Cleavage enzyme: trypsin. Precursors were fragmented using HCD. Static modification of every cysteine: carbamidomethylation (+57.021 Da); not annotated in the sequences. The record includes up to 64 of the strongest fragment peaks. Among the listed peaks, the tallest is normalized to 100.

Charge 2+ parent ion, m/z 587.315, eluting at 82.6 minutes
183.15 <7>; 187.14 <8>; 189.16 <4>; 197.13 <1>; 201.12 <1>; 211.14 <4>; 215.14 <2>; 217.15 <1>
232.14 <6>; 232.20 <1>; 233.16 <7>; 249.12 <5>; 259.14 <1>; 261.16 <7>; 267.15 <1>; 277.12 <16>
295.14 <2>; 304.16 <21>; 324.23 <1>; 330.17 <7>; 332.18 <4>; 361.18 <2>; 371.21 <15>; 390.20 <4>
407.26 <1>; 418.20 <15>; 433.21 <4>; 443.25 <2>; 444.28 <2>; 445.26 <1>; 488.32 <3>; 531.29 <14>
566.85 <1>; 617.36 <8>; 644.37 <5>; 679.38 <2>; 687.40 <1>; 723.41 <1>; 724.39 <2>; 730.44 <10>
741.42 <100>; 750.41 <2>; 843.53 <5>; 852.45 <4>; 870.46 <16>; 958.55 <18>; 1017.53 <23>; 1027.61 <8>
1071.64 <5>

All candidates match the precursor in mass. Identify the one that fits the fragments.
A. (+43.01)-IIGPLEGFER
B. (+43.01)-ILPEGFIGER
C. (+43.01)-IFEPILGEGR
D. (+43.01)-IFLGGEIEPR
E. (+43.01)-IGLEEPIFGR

C ((+43.01)-IFEPILGEGR).

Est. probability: 99%
Interpreted peaks: y2 +GR (232.14), y3 +E (361.18), y4 +G (418.20), y5 +L (531.29), y6 +I (644.37), y7 +P (741.42), y7(2+) (371.21), y8 +E (870.46), y9 +F (1017.53), b2 +(+43.01)-IF (304.16), b3 +E (433.21), y7-H2O (723.41), y7-NH3 (724.39), y8-H2O (852.45), int(PI-CO) (183.15), int(PI) (211.14), int(FE-CO) (249.12), int(FE) (277.12), int(PIL) (324.23)